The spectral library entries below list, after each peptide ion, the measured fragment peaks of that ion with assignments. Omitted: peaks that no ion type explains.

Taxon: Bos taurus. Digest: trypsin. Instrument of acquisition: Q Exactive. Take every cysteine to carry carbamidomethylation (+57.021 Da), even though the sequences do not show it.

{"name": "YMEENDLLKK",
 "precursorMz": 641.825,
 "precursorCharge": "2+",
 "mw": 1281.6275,
 "mzs": [102.056, 104.054, 129.103, 130.087, 136.076, 147.113, 242.187, 261.092, 267.117, 275.209, 295.112, 343.163, 388.293, 424.156, 485.765, 488.164, 494.771, 501.378, 560.291, 616.404, 730.448, 841.481, 859.492, 970.524, 988.534, 1119.575],
 "intensities": [3, 4, 21, 9, 65, 16, 3, 5, 100, 17, 24, 4, 8, 6, 4, 4, 5, 8, 14, 3, 11, 3, 22, 11, 74, 21],
 "ion": ["immonium E", "immonium M", "y1-H2O", "y1-NH3", "immonium Y", "y1", "int LK", "int ME", "a2", "y2", "b2", "int NDL", "y3", "b3", "y8-H2O^2", "int EEND", "y8^2", "y4", "y9^2", "y5", "y6", "y7-H2O", "y7", "y8-H2O", "y8", "y9"]}
How sure: 0.99

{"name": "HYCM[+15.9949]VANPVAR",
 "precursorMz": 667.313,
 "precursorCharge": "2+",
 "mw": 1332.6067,
 "mzs": [110.072, 136.076, 175.120, 229.130, 246.157, 273.136, 301.131, 324.102, 407.142, 425.252, 442.279, 443.151, 461.162, 471.138, 517.251, 539.296, 544.199, 556.323, 566.785, 598.783, 608.197, 627.360, 635.314, 643.267, 658.308, 679.273, 707.266, 714.305, 726.428, 778.304, 809.466, 828.349, 873.464, 892.347, 969.497, 1016.472, 1033.496, 1132.561, 1159.508, 1196.560],
 "intensities": [80, 5, 16, 2, 5, 75, 100, 5, 2, 3, 17, 5, 7, 2, 2, 2, 2, 10, 2, 3, 4, 21, 60, 2, 8, 3, 4, 2, 13, 3, 18, 3, 13, 7, 64, 2, 47, 27, 2, 20],
 "ion": ["immonium H", "immonium Y", "y1", "y2-NH3", "y2", "a2", "b2", "int YC", "int CM[+15.9949]V", "y4-NH3", "y4", "b3-H2O", "b3", "int YCM[+15.9949]", "y9^2", "y5-NH3", "b4-CH4SO", "y5", "y10-CH4SO^2", "y10^2", "b4", "y6", "precursor-CH4SO^2", "b5-CH4SO", "precursor-H2O^2", "a5", "b5", "b6-CH4SO", "y7", "b6", "y8-CH4SO", "b7-CH4SO", "y8", "b7", "y9-CH4SO", "y9-NH3", "y9", "y10-CH4SO", "b10", "y10"]}
How sure: 0.99

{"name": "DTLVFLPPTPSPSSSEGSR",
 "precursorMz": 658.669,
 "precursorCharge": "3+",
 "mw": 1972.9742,
 "mzs": [120.082, 157.098, 175.120, 185.093, 187.145, 189.088, 199.072, 199.109, 215.140, 217.083, 247.145, 296.162, 312.157, 319.174, 330.167, 360.230, 403.687, 429.236, 480.247, 495.730, 537.249, 576.306, 622.280, 634.302, 643.307, 709.314, 806.367, 893.398, 990.452, 1188.554, 1285.609],
 "intensities": [35, 9, 9, 9, 5, 6, 7, 5, 6, 11, 5, 21, 35, 5, 28, 5, 22, 15, 8, 11, 6, 8, 5, 21, 100, 8, 33, 9, 33, 13, 5],
 "ion": ["immonium F", "int PS-CO", "y1", "int PS", "int TL-CO", "a2", "b2-H2O", "int PT", "int TL", "b2", "int VF", "int PPT", "b3-H2O", "y3", "b3", "int LVF", "y8^2", "b4", "int PPTPS", "y10^2", "y11-H2O^2", "b5", "y6", "y13-H2O^2", "y13^2", "y7", "y8", "y9", "y10", "y12", "y13"]}
How sure: 0.99

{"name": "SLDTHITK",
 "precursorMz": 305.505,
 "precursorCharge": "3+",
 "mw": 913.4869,
 "mzs": [110.072, 129.103, 130.087, 147.113, 173.129, 183.114, 189.088, 199.072, 201.124, 215.140, 217.083, 223.156, 229.119, 230.151, 239.115, 248.162, 249.656, 251.151, 300.180, 336.131, 348.689, 352.199, 354.142, 357.694, 361.246, 414.237, 453.247, 467.227, 498.305, 599.353, 714.380],
 "intensities": [18, 37, 19, 26, 100, 4, 13, 2, 10, 2, 4, 9, 5, 3, 10, 15, 6, 14, 6, 8, 3, 8, 22, 12, 13, 2, 2, 11, 14, 8, 13],
 "ion": ["immonium H", "y1-H2O", "y1-NH3", "y1", "a2", "b2-H2O", "int DT-CO", "int DT-H2O", "b2", "int IT", "int DT", "int HI-CO", "int LD", "y2-H2O", "int TH", "y2", "y4^2", "int HI", "y5^2", "int DTH-H2O", "y6-H2O^2", "int THI", "int DTH", "y6^2", "y3", "y7^2", "int THIT", "int LDTH", "y4", "y5", "y6"]}
How sure: 0.99